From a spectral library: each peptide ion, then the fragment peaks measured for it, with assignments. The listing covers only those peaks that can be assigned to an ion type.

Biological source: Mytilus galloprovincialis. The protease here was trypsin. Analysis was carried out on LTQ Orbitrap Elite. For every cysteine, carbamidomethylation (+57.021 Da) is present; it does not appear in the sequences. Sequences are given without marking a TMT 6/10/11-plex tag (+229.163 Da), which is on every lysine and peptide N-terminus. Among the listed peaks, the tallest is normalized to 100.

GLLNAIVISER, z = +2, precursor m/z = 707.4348
112.086 | 5 "imm(R-NH3)"
158.092 | 12 "y1-NH3"
175.119 | 39 "y1"
230.170 | 49 "tag ion"
259.196 | 7 "a1"
287.135 | 8 "y2-NH3"
287.191 | 22 "b1"
299.171 | 11 "LNA internal"
304.161 | 10 "y2"
372.280 | 23 "a2"
374.165 | 7 "y3-NH3"
391.193 | 9 "y3"
400.275 | 22 "b2"
412.255 | 8 "LLNA internal"
513.359 | 17 "b3"
603.344 | 9 "y5"
627.402 | 55 "b4"
670.446 | 19 "a5"
698.439 | 100 "b5"
783.533 | 9 "a6"
787.467 | 23 "y7"
811.523 | 77 "b6"
901.509 | 35 "y8"
910.592 | 33 "b7"
1014.599 | 21 "y9"
1127.672 | 9 "y10"
1413.855 | 20 "p"
Reliability: near certain